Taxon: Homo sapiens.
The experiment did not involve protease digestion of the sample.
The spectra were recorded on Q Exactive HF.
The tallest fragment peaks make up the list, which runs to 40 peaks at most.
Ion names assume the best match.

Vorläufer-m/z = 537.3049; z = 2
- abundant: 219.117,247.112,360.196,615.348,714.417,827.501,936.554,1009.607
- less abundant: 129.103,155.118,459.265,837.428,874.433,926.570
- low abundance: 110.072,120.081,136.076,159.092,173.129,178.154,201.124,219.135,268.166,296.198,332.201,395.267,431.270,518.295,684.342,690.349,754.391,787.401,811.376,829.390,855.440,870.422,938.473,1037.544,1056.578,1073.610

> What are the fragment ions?
518.295 = y_4, 615.348 = y_5, 714.417 = y_6, 827.501 = y_7, 926.570 = y_8, 247.112 = b_2, 360.196 = b_3, 459.265 = b_4, 296.198 = b_3-CH4SO, 395.267 = b_4-CH4SO, 219.117 = a_2, 332.201 = a_3, 431.270 = a_4, 1073.610 = p

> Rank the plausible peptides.
M(ox)VIVPTREL (confidence 99%)

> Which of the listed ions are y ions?
y4, y5, y6, y7 and y8.

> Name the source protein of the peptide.
Probable ATP-dependent RNA helicase DDX6 (DDX6, P26196), residues 168 to 176.

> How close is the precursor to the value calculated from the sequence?
The error is +0.2 ppm, given a calculated m/z of 537.3048.